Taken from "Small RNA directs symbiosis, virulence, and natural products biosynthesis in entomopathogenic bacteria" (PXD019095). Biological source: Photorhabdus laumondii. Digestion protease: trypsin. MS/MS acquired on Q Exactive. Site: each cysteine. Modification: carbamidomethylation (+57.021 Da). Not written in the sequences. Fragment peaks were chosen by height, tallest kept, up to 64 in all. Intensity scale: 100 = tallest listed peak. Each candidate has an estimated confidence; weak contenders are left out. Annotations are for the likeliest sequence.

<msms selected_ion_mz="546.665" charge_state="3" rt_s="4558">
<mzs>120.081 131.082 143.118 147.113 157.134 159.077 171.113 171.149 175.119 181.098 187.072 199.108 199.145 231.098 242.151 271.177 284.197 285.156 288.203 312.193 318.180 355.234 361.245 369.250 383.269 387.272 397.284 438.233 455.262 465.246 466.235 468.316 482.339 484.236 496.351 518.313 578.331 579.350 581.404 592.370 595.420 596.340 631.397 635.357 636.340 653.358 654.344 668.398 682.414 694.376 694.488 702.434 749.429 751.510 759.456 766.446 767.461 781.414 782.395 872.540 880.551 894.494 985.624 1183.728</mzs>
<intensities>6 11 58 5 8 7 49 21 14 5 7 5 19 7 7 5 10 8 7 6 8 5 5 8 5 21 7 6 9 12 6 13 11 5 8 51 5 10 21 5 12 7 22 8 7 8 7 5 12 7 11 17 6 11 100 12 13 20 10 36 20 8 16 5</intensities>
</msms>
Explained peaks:
- 143.118: a2+
- 171.113: b2+
- 175.119: y1+
- 181.098: internal PT-H2O
- 199.108: internal PT
- 242.151: internal IGA
- 271.177: y2-NH3+
- 284.197: b3+
- 285.156: internal IGN
- 288.203: y2+
- 312.193: internal PTL
- 355.234: internal LIGA
- 387.272: y3+
- 438.233: b5-NH3+
- 455.262: b5+
- 518.313: y4+
- 592.370: y11++
- 631.397: y5+
- 635.357: b7-H2O+
- 636.340: b7-NH3+
- 653.358: b7+
- 702.434: y6+
- 759.456: y7+
- 766.446: b8+
- 872.540: y8+
- 985.624: y9+
- 1183.728: y11+
Proposed peptide: AVIGNPTLIGAIMVLR
Probability correct: 99%
Modifications: none | Intensity explained: 58% | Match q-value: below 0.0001 | Taxon: Photorhabdus laumondii | Precursor neutral mass: 1636.973 Da | Order taken from the database: A1-V2, G4-N5, P6-T7
Apparently also in the isolation window: SATELVAALSDFATLK (3+, m/z 546.30): y1+ 147.113, b2+ 159.077, y3+ 361.245, y5+ 579.350, y6+ 694.376, y7+ 781.414, y8+ 894.494